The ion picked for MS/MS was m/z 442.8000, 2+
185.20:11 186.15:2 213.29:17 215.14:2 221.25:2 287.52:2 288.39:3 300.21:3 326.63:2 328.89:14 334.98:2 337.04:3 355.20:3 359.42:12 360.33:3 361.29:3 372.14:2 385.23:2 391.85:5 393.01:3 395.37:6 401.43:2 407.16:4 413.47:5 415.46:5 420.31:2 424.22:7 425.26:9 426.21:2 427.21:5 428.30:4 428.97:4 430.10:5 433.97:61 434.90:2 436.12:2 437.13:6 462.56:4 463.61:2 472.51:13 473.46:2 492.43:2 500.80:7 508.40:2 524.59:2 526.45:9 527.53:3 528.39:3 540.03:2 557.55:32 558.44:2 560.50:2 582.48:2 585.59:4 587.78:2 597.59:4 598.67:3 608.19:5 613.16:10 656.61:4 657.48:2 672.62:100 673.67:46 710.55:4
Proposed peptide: LVSILALR
Chance of being right: 99%
Chemical formula: C41H77N11O10
Monoisotopic mass: 883.5855 Da
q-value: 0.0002
Residues the ladder does not order: L1-V2
Fragment assignments:
185.20  a2
213.29  b2
288.39  y2
359.42  y3
360.33  y3+i
395.37  b4-18
413.47  b4
433.97  parent-18(2+)
472.51  y4
473.46  y4+i
526.45  b5
527.53  b5+i
585.59  y5
597.59  b6
672.62  y6
673.67  y6+i
710.55  b7

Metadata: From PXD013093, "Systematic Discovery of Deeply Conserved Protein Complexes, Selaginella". The biological material was derived from Selaginella moellendorffii. Sample details: run type: fraction series; material: green tissue; extract: native protein extract, size exclusion chromatography; fraction: SEC fraction 05. The protein sample was treated with trypsin for digestion. Instrument | Orbitrap Fusion Lumos. MS2 resolution: low (0.5 m/z tolerance).